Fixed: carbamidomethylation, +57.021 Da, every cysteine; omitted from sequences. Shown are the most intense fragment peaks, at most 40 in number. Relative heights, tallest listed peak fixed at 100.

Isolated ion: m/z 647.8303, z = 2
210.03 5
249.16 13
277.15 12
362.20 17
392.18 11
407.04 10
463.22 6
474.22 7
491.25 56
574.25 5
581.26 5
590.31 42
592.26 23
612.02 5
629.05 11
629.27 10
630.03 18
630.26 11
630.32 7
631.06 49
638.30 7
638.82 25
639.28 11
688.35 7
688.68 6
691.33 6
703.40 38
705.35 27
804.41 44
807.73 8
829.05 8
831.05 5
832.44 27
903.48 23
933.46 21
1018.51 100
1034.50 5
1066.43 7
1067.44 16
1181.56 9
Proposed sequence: IYDAELVETNK - near certain
Calculated monoisotopic mass: 1293.6452 Da | Matched intensity: 71% | Bond coverage: 9 of 10 | Protein: Methionyl-tRNA formyltransferase (fmt, P64136) | Residues: 244-254 | Observed mass: 1293.646 Da | Stretches of unproven order: N10-K11
Assignments:
1018.51 y9
491.25 y4
804.41 b7
590.31 y5
703.40 y6
705.35 b6
832.44 y7
638.82 precursor-H2O++
903.48 y8
592.26 b5
933.46 b8
362.20 y3
249.16 a2
277.15 b2
392.18 b3
1181.56 y10
474.22 y4-NH3
463.22 b4
574.25 b5-H2O
1034.50 b9

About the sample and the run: Taxon: Staphylococcus aureus. Activity-based protein profiling was used to find active retaining glycosidases in methicillin-resistant Staphylococcus aureus as possible drug targets. Live USA300 JE2 cells were labelled with a cocktail of three biotinylated glycosidase probes or with DMSO vehicle, in three biological replicates, and the probe-bound proteins were enriched on streptavidin and identified by LC-MS/MS. Candidate enzymes were then tested by CRISPRi silencing for growth, biofilm formation and virulence. The sample was digested using trypsin. The spectra come from LTQ Orbitrap, and fragmentation was by CID.